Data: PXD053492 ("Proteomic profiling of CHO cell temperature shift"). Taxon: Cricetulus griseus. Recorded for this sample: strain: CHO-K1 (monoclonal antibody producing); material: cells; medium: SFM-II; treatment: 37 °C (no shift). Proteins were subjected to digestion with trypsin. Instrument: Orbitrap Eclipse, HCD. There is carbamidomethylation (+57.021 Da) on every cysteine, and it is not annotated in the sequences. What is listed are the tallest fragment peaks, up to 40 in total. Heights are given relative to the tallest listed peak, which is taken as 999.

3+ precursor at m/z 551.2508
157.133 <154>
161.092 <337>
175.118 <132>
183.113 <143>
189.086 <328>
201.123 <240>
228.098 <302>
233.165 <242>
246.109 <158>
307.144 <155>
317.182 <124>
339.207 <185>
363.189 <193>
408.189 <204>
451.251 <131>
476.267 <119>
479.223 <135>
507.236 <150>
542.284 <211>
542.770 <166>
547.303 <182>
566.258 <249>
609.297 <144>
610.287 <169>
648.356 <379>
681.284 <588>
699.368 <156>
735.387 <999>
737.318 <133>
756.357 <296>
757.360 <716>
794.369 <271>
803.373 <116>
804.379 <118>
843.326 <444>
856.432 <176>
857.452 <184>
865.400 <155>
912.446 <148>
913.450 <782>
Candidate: EVQCAQAAIDSATCK (99%)
Formula: C65H110N20O26S2
Calculated mass: 1650.7342 Da
Mass error: -2.2 ppm
Backbone bonds with an ion: 7 of 14
Fragment assignments:
307.144	y2
408.189	y3
479.223	y4
566.258	y5
681.284	y6
794.369	y7
865.400	y8
201.123	a2